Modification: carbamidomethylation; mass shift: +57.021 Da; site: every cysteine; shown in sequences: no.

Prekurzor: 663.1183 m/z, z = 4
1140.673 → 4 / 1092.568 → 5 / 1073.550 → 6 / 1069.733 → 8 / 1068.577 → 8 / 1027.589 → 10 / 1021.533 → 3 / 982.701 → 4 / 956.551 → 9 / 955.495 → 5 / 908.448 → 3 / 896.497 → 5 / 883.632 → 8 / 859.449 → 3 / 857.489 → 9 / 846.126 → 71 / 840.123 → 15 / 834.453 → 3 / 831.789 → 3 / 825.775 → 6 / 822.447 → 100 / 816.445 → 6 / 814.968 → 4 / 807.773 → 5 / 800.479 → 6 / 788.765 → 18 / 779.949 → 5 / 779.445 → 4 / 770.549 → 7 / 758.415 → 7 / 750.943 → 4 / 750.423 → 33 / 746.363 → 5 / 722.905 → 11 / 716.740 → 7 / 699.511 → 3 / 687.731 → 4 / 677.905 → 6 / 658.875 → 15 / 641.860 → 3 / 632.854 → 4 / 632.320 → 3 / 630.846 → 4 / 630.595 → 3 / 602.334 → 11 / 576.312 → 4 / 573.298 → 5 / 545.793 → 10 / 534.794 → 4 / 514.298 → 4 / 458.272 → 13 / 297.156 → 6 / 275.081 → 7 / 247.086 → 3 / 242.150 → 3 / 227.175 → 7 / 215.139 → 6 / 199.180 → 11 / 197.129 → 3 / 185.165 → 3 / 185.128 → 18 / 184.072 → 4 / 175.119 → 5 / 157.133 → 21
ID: IATDTSLRYAIQLITTANLVCRR
Assignment confidence: 0.99
Other candidates: n/a
Chemical formula: C114H197N35O35S | Calculated mass: 2648.4432 Da | Precursor error: +0.3 ppm | Intensity explained: 67% | Backbone bonds with an ion: 14 of 22 | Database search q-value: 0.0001 | From protein: RuvB-like helicase 2 (rept, Q9V3K3) | Species: Drosophila melanogaster | Measured neutral mass: 2648.444 Da | Order not shown by the fragments: L7-R8, T15-R22
Matched peaks: 822.447 is y21^3 | 846.126 is y22^3 | 750.423 is y19^3 | 157.133 is a2 | 185.128 is b2 | 788.765 is y20^3 | 658.875 is y11^2 | 458.272 is TSLR internal | 602.334 is y10^2 | 722.905 is y12^2 | 199.180 is LI-CO internal | 545.793 is y9^2 | 227.175 is LI internal | 716.740 is y18^3 | 1073.550 is y9-NH3 | 215.139 is IT internal | 896.497 is y15^2 | 1092.568 is b10 | 175.119 is y1 | 779.949 is y13^2 M+1 | 573.298 is y4-NH3 | 779.445 is y13^2 | 687.731 is y17^3 | 814.968 is y14^2 | 197.129 is IT-H2O internal | 242.150 is IQ internal | 1021.533 is b9

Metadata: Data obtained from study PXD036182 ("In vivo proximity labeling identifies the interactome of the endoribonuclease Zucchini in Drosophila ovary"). Species of origin: Drosophila melanogaster. Sample details: material: ovary; genotype: transgenic Zucchini-TurboID; treatment: bait: Zucchini-TurboID; extract: streptavidin-enriched biotinylated peptides. Enzymatic digestion was performed using trypsin. Spectra from Orbitrap Eclipse, fragmentation method HCD.